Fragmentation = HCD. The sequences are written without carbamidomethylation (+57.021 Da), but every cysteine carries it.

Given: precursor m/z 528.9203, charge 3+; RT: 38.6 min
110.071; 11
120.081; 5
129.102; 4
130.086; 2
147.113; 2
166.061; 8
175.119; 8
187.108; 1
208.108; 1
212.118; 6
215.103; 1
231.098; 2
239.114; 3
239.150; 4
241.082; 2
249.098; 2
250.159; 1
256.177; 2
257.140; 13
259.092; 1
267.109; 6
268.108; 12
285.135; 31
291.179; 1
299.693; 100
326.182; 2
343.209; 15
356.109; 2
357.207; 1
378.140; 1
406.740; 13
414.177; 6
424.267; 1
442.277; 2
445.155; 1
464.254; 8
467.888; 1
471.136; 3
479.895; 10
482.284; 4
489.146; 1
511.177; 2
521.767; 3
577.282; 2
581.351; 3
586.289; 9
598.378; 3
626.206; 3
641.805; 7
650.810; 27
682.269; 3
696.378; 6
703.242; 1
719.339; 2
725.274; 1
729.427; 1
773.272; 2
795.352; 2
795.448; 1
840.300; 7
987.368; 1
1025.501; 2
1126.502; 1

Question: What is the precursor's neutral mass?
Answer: 1583.739 Da [(m/z − 1.00728) × 3].

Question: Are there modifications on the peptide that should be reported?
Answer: No, none to report.

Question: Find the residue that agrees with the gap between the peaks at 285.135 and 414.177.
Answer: The separation is 129.042, consistent with glutamate (E) at residue mass 129.043.

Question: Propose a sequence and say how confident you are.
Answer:
- FHEEDDVDVRPAR, near certain

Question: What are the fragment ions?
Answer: 299.69 y5++, 285.14 b2, 650.81 y11++, 343.21 y3, 406.74 y7++, 257.14 a2, 110.07 imm. H, 479.90 y12+++, 586.29 y10++, 175.12 y1, 464.25 y8++, 641.81 y11-H2O++, 696.38 y6-NH3, 267.11 internal HE, 414.18 b3, 120.08 imm. F, 482.28 y4-NH3, 521.77 y9++, 598.38 y5, 581.35 y5-NH3, 239.11 internal HE-CO, 326.18 y3-NH3, 241.08 internal EE-H2O, 773.27 b6, 577.28 y10-H2O++, 231.10 internal EE-CO, 511.18 internal HEED, 249.10 internal HE-H2O, 1025.50 y9-NH3, 256.18 internal VR, 719.34 y12++, 291.18 y5-NH3++, 424.27 internal VRPA, 987.37 b8, 187.11 internal DV-CO, 795.45 y7-NH3, 489.15 internal EEDD, 250.16 y4++, 357.21 y6++, 259.09 internal EE, 445.16 internal DDVD, 215.10 internal DV